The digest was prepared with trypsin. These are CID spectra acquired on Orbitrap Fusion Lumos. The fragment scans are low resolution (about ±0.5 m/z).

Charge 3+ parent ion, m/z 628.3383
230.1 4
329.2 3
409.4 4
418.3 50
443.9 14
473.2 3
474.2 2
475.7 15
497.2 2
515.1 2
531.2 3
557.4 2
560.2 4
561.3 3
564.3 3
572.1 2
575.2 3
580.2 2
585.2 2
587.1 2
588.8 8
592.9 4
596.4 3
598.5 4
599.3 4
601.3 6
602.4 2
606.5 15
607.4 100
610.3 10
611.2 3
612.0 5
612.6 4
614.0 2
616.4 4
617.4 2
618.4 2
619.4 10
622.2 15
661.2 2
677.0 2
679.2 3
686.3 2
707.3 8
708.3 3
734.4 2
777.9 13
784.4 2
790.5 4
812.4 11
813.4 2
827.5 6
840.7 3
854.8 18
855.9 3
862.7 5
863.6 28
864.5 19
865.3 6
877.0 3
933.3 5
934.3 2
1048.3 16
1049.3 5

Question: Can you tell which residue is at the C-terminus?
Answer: R, that is, arginine.

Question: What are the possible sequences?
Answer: (tmt)-VSGSFPEDSSK(tmt)ER
How sure: very high

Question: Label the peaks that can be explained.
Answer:
329.2,b1
418.3,y5^2
473.2,b3
475.7,y6^2
560.2,b4
588.8,y8^2
622.2,prec-H2O^3
707.3,b5
708.3,b5+i
734.4,y11^2
777.9,y12^2
790.5,b11^2
854.8,b12^2
933.3,b7
934.3,b7+i
1048.3,b8
1049.3,b8+i